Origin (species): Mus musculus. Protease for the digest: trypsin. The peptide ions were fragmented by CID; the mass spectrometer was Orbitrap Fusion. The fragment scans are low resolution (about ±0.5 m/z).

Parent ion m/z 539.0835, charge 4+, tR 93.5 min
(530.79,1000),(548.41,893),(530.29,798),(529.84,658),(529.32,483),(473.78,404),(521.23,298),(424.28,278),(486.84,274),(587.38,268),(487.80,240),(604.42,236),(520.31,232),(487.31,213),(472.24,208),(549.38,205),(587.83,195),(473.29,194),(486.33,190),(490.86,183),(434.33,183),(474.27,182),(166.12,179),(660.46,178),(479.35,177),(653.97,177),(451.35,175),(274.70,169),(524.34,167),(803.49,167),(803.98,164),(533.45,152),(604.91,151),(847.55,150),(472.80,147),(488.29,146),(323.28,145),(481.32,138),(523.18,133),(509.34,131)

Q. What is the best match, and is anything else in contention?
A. [+304.2054]-EVWQVNLK[+304.2054]PK[+304.2054], firm

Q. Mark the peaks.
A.
y1: 451.35
y2: 548.41
y2++: 274.70
y3++: 490.86
y5++: 604.42
y6++: 653.97
b2: 533.45
b4: 847.55
b5++: 473.78
b6++: 530.79
b7++: 587.38
b8++: 803.49
y2-H2O: 530.29
b1 or y1-NH3: 434.33
y2 13C: 549.38

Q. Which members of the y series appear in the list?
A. y1, y2, y3, y5 and y6.

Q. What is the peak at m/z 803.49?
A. The ion b8++ gives the peak at m/z 803.49; it corresponds to the first 8 residues (EVWQVNLK), charge 2+.

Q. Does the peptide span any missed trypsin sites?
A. No missed sites.